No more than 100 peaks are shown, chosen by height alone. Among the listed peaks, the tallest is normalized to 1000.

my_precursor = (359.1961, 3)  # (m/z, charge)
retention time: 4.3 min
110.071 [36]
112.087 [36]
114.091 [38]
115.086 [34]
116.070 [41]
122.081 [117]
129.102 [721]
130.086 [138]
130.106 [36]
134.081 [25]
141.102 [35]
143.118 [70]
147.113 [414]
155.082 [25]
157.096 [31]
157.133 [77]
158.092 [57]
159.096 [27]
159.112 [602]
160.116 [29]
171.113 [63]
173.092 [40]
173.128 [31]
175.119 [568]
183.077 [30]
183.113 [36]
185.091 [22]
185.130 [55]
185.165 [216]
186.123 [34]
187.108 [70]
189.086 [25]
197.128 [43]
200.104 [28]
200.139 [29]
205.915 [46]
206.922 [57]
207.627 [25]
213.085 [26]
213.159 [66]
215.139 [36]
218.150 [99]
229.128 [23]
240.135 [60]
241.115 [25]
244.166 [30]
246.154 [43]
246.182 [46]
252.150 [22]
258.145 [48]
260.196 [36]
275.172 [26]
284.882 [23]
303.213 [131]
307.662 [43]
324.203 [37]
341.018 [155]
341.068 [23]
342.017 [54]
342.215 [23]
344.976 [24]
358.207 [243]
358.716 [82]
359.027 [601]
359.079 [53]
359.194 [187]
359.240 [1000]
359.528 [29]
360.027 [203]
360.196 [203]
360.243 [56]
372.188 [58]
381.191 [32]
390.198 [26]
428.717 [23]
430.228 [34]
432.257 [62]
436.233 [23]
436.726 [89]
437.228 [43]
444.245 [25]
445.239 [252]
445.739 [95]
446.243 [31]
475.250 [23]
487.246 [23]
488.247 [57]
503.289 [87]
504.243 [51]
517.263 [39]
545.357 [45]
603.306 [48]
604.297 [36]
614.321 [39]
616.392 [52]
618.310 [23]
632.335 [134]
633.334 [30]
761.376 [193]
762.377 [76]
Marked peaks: 175.119 = y1 +R; 303.213 = y2 +K; 432.257 = y3 +E; 503.289 = y4 +A; 252.150 = y4 2+; 632.335 = y5 +E; 761.376 = y6 +E; 381.191 = y6 2+; 445.239 = y7 2+ +K; 187.108 = b2 +SV; 444.245 = b4 +KE; 158.092 = y1-NH3; 207.627 = y3-H2O 2+; 614.321 = y5-H2O; 307.662 = y5-H2O 2+; 372.188 = y6-H2O 2+; 436.233 = y7-H2O 2+; 436.726 = y7-NH3 2+; 159.112 = a2; 359.194 = prec 3+; 112.087 = Imm-R-NH3; 160.116 = a2 isotope; 359.528 = prec 3+ isotope; 437.228 = y7-NH3 2+ isotope; 445.739 = y7 2+ isotope; 446.243 = y7 2+ 2nd isotope; 633.334 = y5 isotope; 762.377 = y6 isotope
Match: SVKEEAEKR [confident, 99%]
Error: -0.4 ppm; Matched intensity: 32%; Cleavages seen: 7 of 8; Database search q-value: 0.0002; Measured neutral mass: 1074.566 Da

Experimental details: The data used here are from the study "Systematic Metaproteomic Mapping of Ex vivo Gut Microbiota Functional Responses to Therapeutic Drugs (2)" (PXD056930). Ex vivo fecal microbiota cultured with drugs; proteins trypsin-digested; label-free nanoLC-MS/MS on C18 tip column, 1 h gradient, Orbitrap Exploris 480, DDA top-15 HCD. Proteolysis: trypsin. These are HCD spectra acquired on Orbitrap Exploris 480.